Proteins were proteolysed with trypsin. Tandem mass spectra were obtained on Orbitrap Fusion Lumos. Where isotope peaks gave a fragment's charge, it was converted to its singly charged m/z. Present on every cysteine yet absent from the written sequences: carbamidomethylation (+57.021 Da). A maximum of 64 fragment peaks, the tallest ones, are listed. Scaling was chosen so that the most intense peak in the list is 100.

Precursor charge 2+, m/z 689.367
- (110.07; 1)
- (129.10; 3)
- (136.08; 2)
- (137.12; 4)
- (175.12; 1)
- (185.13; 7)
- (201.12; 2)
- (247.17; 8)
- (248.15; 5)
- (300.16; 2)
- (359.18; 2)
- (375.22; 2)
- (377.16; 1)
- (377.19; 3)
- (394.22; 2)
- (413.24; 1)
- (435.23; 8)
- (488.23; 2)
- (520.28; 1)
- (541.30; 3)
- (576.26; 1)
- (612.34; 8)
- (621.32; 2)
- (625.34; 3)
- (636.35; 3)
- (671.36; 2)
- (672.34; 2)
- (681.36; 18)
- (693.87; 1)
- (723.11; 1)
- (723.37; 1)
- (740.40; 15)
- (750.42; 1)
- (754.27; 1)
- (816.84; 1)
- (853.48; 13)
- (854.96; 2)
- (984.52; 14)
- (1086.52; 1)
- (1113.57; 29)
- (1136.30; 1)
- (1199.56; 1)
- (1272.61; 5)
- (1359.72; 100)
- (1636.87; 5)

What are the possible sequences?
QK[+8.0142]EMLQAQLDR[+10.0083] (prob. 99%)

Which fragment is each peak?
185.13  y1
247.17  b2-18
248.15  b2-17
300.16  y2
377.19  b3-17
394.22  b3
413.24  y3
541.30  y4
612.34  y5
621.32  b5-17
625.34  y10(2+)
723.37  y6-17
740.40  y6
853.48  y7
984.52  y8
1113.57  y9

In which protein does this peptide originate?
Stalled ribosome sensor GCN1 (GCN1, Q92616), residues 830 to 840.

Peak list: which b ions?
b3.

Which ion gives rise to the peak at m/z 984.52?
You are looking at y8 at m/z 984.52, which corresponds to the last 8 residues (MLQAQLDR), charge 1+.